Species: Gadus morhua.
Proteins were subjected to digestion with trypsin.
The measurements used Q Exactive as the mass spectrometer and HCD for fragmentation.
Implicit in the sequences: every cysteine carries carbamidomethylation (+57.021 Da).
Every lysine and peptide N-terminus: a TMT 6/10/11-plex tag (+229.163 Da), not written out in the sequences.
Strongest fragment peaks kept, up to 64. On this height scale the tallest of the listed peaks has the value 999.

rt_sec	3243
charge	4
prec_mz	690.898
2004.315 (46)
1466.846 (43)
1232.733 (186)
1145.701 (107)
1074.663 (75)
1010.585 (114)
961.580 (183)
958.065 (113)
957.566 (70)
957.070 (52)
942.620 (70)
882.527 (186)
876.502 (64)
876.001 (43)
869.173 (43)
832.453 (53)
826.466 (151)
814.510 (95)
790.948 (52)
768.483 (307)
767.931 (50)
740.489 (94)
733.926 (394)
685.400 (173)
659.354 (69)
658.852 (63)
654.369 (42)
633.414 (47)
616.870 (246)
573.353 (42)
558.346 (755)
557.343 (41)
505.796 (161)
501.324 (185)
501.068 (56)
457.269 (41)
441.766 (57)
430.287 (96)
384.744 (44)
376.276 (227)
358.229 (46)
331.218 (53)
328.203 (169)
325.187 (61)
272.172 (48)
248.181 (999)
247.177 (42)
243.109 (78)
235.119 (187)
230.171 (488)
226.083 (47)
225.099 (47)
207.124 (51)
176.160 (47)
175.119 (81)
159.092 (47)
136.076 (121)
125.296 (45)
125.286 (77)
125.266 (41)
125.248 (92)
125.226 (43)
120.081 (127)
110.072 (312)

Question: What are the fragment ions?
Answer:
175.119  y1+
272.172  y2+
814.510  y6+
961.580  y7+
1074.663  y8+
1145.701  y9+
573.353  y9++
1232.733  y10+
616.870  y10++
685.400  y11++
457.269  y11+++
1466.846  y12+
733.926  y12++
790.948  y13++
826.466  y14++
876.001  y15++
331.218  b1+
430.287  b2+
501.324  b3+
558.346  b4+
768.483  b6+
882.527  b7+
1010.585  b8+
740.489  a6+
207.124  PH-CO internal
225.099  HS internal
235.119  PH internal
243.109  NQ internal
325.187  PLN internal
110.072  imm(H)
120.081  imm(F)
230.171  cleaved tag
876.502  y15++ isotope

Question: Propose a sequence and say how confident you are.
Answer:
  TVAGPLNQVANPHSAIFGGAKPR (very strong, 99%)